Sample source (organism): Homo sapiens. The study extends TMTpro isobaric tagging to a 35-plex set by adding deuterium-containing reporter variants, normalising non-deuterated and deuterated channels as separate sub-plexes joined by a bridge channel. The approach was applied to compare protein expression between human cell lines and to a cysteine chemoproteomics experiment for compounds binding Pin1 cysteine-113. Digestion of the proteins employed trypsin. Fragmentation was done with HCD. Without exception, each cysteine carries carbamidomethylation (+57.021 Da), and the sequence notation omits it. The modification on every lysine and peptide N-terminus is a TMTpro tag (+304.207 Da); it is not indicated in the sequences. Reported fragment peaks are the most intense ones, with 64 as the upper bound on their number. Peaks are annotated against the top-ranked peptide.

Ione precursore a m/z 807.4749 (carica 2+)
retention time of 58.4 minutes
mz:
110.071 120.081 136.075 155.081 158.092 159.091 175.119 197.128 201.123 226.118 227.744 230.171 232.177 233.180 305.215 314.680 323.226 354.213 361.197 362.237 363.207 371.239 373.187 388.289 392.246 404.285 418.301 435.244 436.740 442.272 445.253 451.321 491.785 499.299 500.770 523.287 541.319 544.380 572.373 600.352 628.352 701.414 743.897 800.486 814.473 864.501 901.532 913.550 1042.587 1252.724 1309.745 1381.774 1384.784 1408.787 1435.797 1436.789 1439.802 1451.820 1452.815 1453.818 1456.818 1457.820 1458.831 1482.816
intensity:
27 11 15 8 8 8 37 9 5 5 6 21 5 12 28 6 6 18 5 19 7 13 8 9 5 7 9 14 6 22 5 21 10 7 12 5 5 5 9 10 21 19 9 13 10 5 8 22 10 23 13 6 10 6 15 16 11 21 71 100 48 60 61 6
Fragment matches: {"y1 +R": 175.12, "y3 +PV": 371.24, "y4 +Q": 499.30, "y5 +T": 600.35, "y7 +TL": 814.47, "y8 +V": 913.55, "y9 +E": 1042.59, "y11 +PL": 1252.72, "b1 +G": 362.24, "b3 +PL": 572.37, "b4 +E": 701.41, "b5 +V": 800.49, "b6 +T": 901.53, "y1-17": 158.09, "y3-17": 354.21, "a3": 544.38, "intact tag": 305.22}
Candidates:
* GPLEVTLTQPVR | 90%
Modified residues: only the fixed ones | Formula: C66[13C]7H125N17[15N]2O21 | Calculated monoisotopic mass: 1612.9473 Da | Matched intensity: 25% | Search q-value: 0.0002 | Taxon: Homo sapiens | Measured neutral mass: 1612.935 Da | Order taken from the database: P2-L3, P10-V11